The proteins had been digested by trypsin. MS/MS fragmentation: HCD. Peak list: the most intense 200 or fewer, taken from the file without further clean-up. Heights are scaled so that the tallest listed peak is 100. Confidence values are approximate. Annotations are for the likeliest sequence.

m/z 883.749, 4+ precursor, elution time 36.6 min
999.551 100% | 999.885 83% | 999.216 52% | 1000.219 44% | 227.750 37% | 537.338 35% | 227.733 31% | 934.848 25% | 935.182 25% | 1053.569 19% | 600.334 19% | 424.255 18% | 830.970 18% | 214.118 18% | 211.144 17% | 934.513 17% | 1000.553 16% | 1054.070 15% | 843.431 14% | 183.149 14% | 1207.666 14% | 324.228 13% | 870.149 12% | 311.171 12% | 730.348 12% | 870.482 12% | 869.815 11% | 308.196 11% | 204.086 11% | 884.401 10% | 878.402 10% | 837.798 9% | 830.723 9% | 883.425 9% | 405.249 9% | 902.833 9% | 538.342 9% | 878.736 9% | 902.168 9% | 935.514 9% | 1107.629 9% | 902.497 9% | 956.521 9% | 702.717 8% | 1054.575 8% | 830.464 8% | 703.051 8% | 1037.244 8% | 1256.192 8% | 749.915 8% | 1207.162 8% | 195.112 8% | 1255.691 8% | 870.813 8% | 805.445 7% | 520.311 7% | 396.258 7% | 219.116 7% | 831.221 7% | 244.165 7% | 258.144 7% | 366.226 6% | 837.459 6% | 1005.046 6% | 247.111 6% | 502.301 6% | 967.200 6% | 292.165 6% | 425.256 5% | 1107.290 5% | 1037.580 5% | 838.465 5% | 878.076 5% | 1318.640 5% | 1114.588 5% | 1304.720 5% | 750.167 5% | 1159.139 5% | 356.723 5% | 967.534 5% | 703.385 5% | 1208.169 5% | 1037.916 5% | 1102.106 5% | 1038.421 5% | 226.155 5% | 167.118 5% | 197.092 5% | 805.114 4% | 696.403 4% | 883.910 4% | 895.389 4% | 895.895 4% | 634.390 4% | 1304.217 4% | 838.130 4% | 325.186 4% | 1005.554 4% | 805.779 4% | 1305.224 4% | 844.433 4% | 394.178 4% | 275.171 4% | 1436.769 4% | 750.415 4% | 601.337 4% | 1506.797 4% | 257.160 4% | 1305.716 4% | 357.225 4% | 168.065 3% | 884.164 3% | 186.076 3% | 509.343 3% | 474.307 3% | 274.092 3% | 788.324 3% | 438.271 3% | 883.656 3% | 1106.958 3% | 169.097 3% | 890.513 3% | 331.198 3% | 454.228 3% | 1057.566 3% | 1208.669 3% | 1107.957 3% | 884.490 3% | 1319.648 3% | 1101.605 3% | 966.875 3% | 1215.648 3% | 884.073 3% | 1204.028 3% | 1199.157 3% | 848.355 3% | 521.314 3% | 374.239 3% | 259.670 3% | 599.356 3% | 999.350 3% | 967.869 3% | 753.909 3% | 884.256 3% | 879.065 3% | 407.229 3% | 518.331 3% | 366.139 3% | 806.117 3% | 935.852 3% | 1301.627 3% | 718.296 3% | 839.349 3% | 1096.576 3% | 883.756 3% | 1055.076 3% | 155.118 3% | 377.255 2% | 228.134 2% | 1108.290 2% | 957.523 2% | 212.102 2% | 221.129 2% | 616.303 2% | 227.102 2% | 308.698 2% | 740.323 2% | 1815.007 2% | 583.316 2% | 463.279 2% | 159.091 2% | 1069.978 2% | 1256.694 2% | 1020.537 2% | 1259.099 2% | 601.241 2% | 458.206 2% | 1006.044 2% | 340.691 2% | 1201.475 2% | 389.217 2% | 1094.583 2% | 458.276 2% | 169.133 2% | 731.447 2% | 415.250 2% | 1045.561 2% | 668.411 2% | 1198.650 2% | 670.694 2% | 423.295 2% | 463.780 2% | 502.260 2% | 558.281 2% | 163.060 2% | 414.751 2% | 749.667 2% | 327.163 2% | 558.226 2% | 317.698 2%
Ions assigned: 167.118 internal-PP-CO; 183.149 internal-PI-CO; 195.112 internal-PP; 197.092 b2-NH3+; 211.144 internal-PI; 212.102 internal-NP; 214.118 b2+; 226.155 internal-PK; 227.102 internal-PE; 228.134 internal-VQ; 257.160 y2-H2O+; 258.144 y2-NH3+; 275.171 y2+; 292.165 internal-PPP; 308.196 internal-IPP; 311.171 b3+; 324.228 internal-PII; 325.186 internal-NPI; 374.239 y3+; 389.217 internal-PPPP; 396.258 a4+; 405.249 internal-IPPP; 407.229 b4-NH3+; 424.255 b4+; 425.256 b4+ M+1; 438.271 internal-NPII; 454.228 internal-PLQD; 502.301 internal-PPPPL; 509.343 a5+; 518.331 internal-PIIPP; 520.311 b5-NH3+; 521.314 b5-NH3+ M+1; 537.338 b5+; 538.342 b5+ M+1; 599.356 internal-PPPPPL; 600.334 y5+; 601.337 y5+ M+1; 634.390 b6+; 702.717 y19+++; 703.051 y19+++ M+1; 703.385 y19+++ M+2; 731.447 b7+; 805.114 y22+++; 805.445 y22+++ M+1; 805.779 y22+++ M+2; 806.117 y22+++ M+3; 830.464 y31++++; 837.459 y23+++; 837.798 y23+++ M+1; 838.130 y23+++ M+2; 838.465 y23+++ M+3; 843.431 y7+; 844.433 y7+ M+1; 869.815 y24+++; 870.149 y24+++ M+1; 870.482 y24+++ M+2; 870.813 y24+++ M+3; 902.168 y25+++; 902.497 y25+++ M+1; 902.833 y25+++ M+2; 934.513 y26+++; 934.848 y26+++ M+1; 935.182 y26+++ M+2; 935.514 y26+++ M+3; 966.875 y27+++; 999.216 y28+++; 999.551 y28+++ M+1; 999.885 y28+++ M+2; 1000.219 y28+++ M+3; 1005.046 y18++; 1005.554 y18++ M+1; 1053.569 y9+; 1054.575 y9+ M+1; 1101.605 y20-NH3++; 1102.106 y20-NH3++ M+1; 1106.958 y31+++; 1107.290 y31+++ M+1; 1107.629 y31+++ M+2; 1107.957 y31+++ M+3; 1198.650 y22-NH3++; 1199.157 y22-NH3++ M+1; 1207.162 y22++; 1207.666 y22++ M+1; 1208.169 y22++ M+2; 1208.669 y22++ M+3; 1255.691 y23++; 1256.192 y23++ M+1; 1256.694 y23++ M+2; 1304.217 y24++; 1304.720 y24++ M+1; 1305.224 y24++ M+2; 1305.716 y24++ M+3; 1436.769 y13+
Call: VNPIIPPPPPPPPLPPPQHITGPKPLQDPEVQK [0.99]
Molecular formula: C167H263N41O43; Backbone bonds with an ion: 18 of 32; Precursor neutral mass: 3530.967 Da; Residues whose order the peaks leave open: V1-N2, P12-L14, P16-I20, T21-K24, P25-L26, Q27-D28, P29-E30, Q32-K33